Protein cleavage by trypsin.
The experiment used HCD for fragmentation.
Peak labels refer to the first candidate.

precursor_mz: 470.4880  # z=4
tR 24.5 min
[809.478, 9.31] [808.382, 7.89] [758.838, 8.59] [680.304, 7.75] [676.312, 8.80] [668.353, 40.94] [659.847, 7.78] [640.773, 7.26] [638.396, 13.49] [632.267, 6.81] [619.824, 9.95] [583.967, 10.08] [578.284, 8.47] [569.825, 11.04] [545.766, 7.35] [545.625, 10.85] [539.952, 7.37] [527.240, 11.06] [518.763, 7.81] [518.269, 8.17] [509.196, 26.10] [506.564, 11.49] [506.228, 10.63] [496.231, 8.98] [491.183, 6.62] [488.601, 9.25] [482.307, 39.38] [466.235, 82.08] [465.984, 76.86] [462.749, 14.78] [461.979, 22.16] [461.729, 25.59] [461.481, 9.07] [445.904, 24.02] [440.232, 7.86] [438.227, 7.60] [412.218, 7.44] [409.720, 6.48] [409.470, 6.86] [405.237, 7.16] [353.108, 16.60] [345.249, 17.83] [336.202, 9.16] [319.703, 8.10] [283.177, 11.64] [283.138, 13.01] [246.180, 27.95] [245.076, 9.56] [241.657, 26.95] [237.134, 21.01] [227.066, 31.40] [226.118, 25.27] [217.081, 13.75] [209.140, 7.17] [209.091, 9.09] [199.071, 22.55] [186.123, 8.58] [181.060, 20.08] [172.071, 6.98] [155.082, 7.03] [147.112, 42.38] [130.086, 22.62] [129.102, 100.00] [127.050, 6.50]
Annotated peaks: 129.102 -> y1-H2O, 130.086 -> y1-NH3, 147.112 -> y1, 155.082 -> internal-PG, 172.071 -> internal-GN, 186.123 -> internal-GK, 209.140 -> internal-VH-CO, 217.081 -> a2, 227.066 -> b2-H2O, 237.134 -> internal-VH, 241.657 -> y4^2, 245.076 -> b2, 246.180 -> y2, 283.177 -> internal-KPG, 319.703 -> y6^2, 336.202 -> internal-VHV, 345.249 -> y3, 405.237 -> y8^2, 409.470 -> y16^4, 409.720 -> y16^4+i, 412.218 -> internal-PGKE, 438.227 -> y17^4, 445.904 -> y13^3, 462.749 -> y9^2, 465.984 -> precursor-H2O^4, 466.235 -> precursor-NH3^4, 482.307 -> y4, 488.601 -> y14^3, 518.269 -> y10-H2O^2, 545.625 -> y16^3, 578.284 -> b17^3, 583.967 -> y17^3, 619.824 -> y12^2, 638.396 -> y6, 640.773 -> b13-H2O^2, 668.353 -> y13^2, 680.304 -> b7-H2O, 758.838 -> b15-H2O^2
Top candidate: EDGNKPGKEDGNGVHVVK
Conf.: 99%
Alternative assignments: nothing close
Molecular formula: C78H127N25O29
Calculated monoisotopic mass: 1877.9232 Da
Share of listed intensity explained: 70%
Bonds covered: 12 of 17
Protein match: Immunoglobulin G-binding protein A (spa, P38507)
Observed mass: 1877.923 Da
Residues whose order the peaks leave open: G3-N4, G7-E9, G11-N12, G13-V14